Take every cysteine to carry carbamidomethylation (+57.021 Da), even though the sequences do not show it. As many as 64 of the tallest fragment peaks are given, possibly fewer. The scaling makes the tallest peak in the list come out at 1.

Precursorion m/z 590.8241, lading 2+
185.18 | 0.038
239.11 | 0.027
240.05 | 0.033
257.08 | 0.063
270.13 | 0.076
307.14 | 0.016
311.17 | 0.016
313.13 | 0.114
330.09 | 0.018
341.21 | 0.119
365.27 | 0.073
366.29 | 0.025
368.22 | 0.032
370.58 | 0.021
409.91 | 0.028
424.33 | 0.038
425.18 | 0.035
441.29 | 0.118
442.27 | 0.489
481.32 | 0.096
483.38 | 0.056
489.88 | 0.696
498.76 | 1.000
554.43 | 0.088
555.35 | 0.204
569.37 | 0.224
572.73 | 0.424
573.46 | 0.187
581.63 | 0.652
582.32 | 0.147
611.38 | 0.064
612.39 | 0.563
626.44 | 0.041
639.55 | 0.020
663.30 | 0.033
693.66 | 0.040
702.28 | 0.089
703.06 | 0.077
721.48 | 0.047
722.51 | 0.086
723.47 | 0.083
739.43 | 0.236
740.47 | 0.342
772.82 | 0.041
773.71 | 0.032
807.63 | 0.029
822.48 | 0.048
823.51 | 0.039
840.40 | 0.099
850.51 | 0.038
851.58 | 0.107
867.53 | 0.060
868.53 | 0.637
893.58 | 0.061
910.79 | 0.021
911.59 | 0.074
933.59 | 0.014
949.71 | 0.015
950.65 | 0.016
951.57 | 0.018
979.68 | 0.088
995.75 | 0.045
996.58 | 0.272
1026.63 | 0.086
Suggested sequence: ALQQQGLTADK[+8.0142] 0.99
Modified residues: a heavy SILAC label on K11
Chemical formula: C43[13C]6H85N13[15N]2O18
Monoisotopic mass: 1179.6339 Da
Mass error: -0.2 ppm
Matched intensity: 73%
Measured neutral mass: 1179.634 Da
Peak identities:
498.76 → y9++
489.88 → y9-H2O++
581.63 → parent-H2O++
868.53 → y8+
612.39 → y6+
442.27 → y4+
740.47 → y7+
996.58 → y9+
739.43 → b7+
569.37 → b5+
555.35 → y5+
341.21 → y3+
441.29 → b4+
313.13 → b3+
840.40 → b8+
1026.63 → b10+
722.51 → b7-NH3+ or y7-H2O+
270.13 → y2+
911.59 → b9+
893.58 → b9-H2O+
822.48 → b8-H2O+
721.48 → b7-H2O+
626.44 → b6+
185.18 → b2+
850.51 → y8-H2O+

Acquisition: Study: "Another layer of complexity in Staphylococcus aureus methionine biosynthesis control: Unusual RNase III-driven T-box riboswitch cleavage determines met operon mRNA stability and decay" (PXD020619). The sample originates from Staphylococcus aureus subsp. aureus str. Newman. Protein digestion was performed with trypsin. Fragments were measured at unit resolution, so match them within 0.5 m/z.